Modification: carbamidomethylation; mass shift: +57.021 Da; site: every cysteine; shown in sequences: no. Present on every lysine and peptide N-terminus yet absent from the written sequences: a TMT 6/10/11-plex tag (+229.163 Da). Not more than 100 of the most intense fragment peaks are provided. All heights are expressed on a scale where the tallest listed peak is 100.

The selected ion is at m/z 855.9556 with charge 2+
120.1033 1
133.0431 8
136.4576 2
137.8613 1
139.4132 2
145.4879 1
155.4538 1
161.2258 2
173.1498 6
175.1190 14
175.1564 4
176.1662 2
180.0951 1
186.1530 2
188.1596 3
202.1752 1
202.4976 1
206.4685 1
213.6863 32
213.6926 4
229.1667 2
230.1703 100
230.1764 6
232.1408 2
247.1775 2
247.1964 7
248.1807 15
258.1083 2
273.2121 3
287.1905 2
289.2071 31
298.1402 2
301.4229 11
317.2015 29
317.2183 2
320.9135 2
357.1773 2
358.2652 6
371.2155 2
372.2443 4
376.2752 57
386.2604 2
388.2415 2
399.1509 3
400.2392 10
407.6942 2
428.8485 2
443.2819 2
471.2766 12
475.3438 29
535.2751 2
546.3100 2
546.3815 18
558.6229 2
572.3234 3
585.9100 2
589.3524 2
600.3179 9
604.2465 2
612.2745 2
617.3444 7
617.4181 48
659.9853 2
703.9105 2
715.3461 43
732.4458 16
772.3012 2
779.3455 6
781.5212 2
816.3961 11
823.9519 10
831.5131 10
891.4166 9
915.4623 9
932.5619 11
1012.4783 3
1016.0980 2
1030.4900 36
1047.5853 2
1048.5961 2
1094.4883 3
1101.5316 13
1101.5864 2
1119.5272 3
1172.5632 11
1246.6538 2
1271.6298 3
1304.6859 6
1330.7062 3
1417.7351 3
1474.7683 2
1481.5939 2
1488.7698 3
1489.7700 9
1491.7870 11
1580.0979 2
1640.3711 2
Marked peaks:
- y1+, 376.28
- y2+, 475.34
- y3+, 546.38
- y4+, 617.42
- y5+, 732.45
- y6+, 831.51
- y7+, 932.56
- y8+, 1047.59
- b1+, 317.20
- b3+, 535.28
- b5+, 779.35
- b8+, 1094.49
- y1-H2O+, 358.27
- y11-CH4SO+, 1330.71
- b2-CH4SO+, 400.24
- b3-CH4SO+, 471.28
- b4-CH4SO+, 600.32
- b5-CH4SO+, 715.35
- b6-CH4SO+, 816.40
- b7-CH4SO+, 915.46
- b8-CH4SO+, 1030.49
- b9-CH4SO+, 1101.53
- b10-CH4SO+, 1172.56
- b11-CH4SO+, 1271.63
- a1+, 289.21
- precursor-CH4SO++, 823.95
- internal-DAA, 258.11
- internal-VDAA, 357.18
- tag ion, 230.17
- y8+ iso1, 1048.60
Interpretation: SM[Oxidation]AEDTVDAAVK
Certainty: secure, 98%
Intensity explained: 68%
Bond coverage: 10 of 11
Observed mass: 1709.897 Da
Residues the ladder does not order: M2-A3

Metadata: Species of origin: Mus musculus. Conditions of this sample: run type: fraction series; material: hippocampus; time: 12 months of age; extract: RIPA-insoluble fraction (8 M urea, 2% SDS); tmt mix: wild type and N40K transgenic; fraction: 28. The enzyme used for digestion was trypsin. Instrument: Q Exactive HF; fragmentation: HCD.